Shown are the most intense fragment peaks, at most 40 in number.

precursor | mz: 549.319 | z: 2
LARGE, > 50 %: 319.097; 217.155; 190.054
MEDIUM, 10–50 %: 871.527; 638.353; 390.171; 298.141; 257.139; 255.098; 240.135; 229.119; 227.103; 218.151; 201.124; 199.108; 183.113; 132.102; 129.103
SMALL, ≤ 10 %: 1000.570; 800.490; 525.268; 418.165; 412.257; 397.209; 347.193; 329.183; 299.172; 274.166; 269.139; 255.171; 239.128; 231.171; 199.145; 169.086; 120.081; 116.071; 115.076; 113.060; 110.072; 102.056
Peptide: PEAVQLIEKA (very strong)
Mods: none; Chemical formula: C49H84N12O16; Calculated monoisotopic mass: 1096.6128 Da; Intensity explained: 29%; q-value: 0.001; Source protein: Gamma-soluble NSF attachment protein (Napg, Q9CWZ7); Location: 92-101; Precursor neutral mass: 1096.623 Da; Residues the ladder does not order: K9-A10
Fragment ions: 102.06 = imm. E; 199.11 = a2; 201.12 = y2-NH3; 218.15 = y2; 227.10 = b2; 298.14 = b3; 299.17 = internal AVQ; 329.18 = y3-H2O; 347.19 = y3; 397.21 = b4; 412.26 = internal AVQL; 525.27 = b5; 638.35 = b6; 800.49 = y7; 871.53 = y8; 1000.57 = y9

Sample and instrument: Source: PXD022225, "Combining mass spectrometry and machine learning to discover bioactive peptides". The sample material stems from Mus musculus. Experimental condition: material: brain; strain: C57BL/KS; genotype: Lepr db/+; health: lean control; time: age 15 weeks. Peptides analyzed as is, no protease digest. Fragmentation = HCD.